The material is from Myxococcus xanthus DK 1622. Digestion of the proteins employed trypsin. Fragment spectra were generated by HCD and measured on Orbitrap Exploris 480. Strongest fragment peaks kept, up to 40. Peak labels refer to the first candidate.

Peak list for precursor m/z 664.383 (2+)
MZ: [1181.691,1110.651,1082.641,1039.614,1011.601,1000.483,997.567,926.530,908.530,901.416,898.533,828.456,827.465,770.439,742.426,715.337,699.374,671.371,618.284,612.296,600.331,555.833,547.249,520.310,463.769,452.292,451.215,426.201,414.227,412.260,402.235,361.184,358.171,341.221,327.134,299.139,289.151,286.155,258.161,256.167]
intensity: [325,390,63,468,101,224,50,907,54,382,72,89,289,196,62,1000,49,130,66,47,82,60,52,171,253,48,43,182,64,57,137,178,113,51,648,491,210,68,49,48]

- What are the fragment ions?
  {"y3 +AAQ": 289.151, "y4 +I": 402.235, "b6": 600.331, "b7 +A": 671.371, "b8 +V": 770.439, "b9 +G": 827.465, "b10 +V": 926.530, "b10^2": 463.769, "b11 +I": 1039.614, "b11^2": 520.310, "b12 +A": 1110.651, "b12^2": 555.833, "b13 +A": 1181.691, "a10": 898.533, "int. VGV": 256.167}

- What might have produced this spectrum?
  KVSVGEAVGVIAAQ, probability 0.99